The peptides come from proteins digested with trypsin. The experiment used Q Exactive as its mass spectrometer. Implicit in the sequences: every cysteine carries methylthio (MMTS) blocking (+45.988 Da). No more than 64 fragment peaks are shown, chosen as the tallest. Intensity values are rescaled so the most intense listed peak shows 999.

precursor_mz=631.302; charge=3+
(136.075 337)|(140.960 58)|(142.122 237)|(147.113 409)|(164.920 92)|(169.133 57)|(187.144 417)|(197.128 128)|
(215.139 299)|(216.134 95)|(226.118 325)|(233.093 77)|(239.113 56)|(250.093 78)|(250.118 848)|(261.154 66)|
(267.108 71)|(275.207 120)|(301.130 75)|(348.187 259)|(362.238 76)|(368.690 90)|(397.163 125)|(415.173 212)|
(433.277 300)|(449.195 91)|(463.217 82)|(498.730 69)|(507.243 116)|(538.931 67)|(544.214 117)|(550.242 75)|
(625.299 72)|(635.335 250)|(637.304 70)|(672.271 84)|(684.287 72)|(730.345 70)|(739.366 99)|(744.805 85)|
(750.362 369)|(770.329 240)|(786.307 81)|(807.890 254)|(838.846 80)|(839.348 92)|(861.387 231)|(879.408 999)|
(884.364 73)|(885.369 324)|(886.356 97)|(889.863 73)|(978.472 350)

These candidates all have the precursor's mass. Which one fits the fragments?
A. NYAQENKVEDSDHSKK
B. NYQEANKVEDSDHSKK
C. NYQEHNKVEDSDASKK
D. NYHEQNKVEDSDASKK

D, sequence NYHEQNKVEDSDASKK. A count of matched b and y ions gives 4 for A, 4 for B, 12 for C and 14 for D.

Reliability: strong
Ions assigned:
| m/z | ion |
|---|---|
| 136.075 | immonium Y |
| 147.113 | y1 |
| 216.134 | int(SK) |
| 239.113 | int(HE-CO) |
| 250.118 | a2 |
| 267.108 | int(HE) |
| 275.207 | y2 |
| 301.130 | int(YH) |
| 362.238 | y3 |
| 397.163 | b3-H2O |
| 415.173 | b3 |
| 433.277 | y4 |
| 449.195 | b7-NH3²⁺ |
| 498.730 | b8-NH3²⁺ |
| 507.243 | b8²⁺ |
| 538.931 | y14³⁺ |
| 544.214 | b4 |
| 625.299 | prec-H2O³⁺ |
| 635.335 | y6 |
| 672.271 | b5 |
| 739.366 | y13²⁺ |
| 750.362 | y7 |
| 807.890 | y14²⁺ |
| 861.387 | y8-H2O |
| 879.408 | y8 |
| 978.472 | y9 |